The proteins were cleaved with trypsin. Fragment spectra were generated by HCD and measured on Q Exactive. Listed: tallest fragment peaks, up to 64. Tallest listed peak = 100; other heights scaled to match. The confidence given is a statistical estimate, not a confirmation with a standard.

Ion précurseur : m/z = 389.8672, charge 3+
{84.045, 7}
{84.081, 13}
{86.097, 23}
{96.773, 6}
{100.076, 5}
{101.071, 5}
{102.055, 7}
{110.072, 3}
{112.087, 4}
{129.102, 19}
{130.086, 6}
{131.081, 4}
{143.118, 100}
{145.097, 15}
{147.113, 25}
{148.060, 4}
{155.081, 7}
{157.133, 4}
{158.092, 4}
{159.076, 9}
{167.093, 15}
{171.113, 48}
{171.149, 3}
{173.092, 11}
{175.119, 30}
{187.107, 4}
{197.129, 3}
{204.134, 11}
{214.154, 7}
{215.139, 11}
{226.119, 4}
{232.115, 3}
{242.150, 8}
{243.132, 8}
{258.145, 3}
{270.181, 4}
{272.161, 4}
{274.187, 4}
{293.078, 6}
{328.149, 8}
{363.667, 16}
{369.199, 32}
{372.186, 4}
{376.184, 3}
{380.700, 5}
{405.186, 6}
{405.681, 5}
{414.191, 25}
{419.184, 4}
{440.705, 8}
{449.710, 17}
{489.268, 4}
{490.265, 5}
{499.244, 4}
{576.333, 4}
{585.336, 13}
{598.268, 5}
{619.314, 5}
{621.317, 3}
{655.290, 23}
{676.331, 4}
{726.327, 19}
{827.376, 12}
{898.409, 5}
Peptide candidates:
#1 AVVATAGNDH(cam)R (prob. 90%)
Mods: carbamidomethylation on H10
Formula: C47H78N18O17
Calculated monoisotopic mass: 1166.5792 Da
Explained intensity: 59%
Bonds covered: 8 of 10
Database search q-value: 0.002
Order taken from the database: A1-V2, N8-D9
Peak assignments:
y1: 175.119
y2: 369.199
y4: 598.268
y5: 655.290
y5 2+: 328.149
y6: 726.327
y6 2+: 363.667
y7: 827.376
y7 2+: 414.191
y8: 898.409
y8 2+: 449.710
y9 2+: 499.244
b2: 171.113
b3: 270.181
y1-NH3: 158.092
y7-H2O 2+: 405.186
y7-NH3 2+: 405.681
y8-H2O 2+: 440.705
a2: 143.118
AT-CO internal: 145.097
AT-H2O internal: 155.081
AT internal: 173.092
VAT internal: 272.161
Imm-H: 110.072
Imm-R-NH3: 112.087